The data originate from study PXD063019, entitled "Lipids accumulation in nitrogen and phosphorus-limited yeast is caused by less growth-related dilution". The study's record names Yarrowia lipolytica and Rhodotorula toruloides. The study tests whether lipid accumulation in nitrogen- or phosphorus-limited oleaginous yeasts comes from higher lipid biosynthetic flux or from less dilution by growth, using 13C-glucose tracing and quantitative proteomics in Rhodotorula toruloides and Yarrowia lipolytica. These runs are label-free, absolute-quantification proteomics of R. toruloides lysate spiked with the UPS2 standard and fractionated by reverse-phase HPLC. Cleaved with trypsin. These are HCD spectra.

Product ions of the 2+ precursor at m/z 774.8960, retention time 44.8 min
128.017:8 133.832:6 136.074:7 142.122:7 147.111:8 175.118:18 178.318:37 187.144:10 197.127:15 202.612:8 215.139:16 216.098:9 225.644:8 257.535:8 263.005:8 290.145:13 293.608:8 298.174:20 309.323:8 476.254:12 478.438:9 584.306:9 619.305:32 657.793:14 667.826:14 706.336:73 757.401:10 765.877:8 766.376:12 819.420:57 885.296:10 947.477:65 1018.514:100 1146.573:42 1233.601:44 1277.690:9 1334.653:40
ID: ITTSQAQLSSLQ(deam)DR (good)
Theoretical neutral mass: 1547.7791 Da | Mass error: -1.1 ppm | Intensity explained: 75% | Backbone bonds with an ion: 10 of 13 | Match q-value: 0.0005 | Observed mass: 1547.777 Da | Residues the ladder does not order: I1-T2, S10-Q12
Peak assignments:
175.118: y1
187.144: a2
197.127: b2-H2O
215.139: b2
216.098: int(SQ)
290.145: y2
298.174: b3-H2O
584.306: b6-H2O
619.305: y5
667.826: y12++
706.336: y6
766.376: p-NH3++
819.420: y7
947.477: y8
1018.514: y9
1146.573: y10
1233.601: y11
1334.653: y12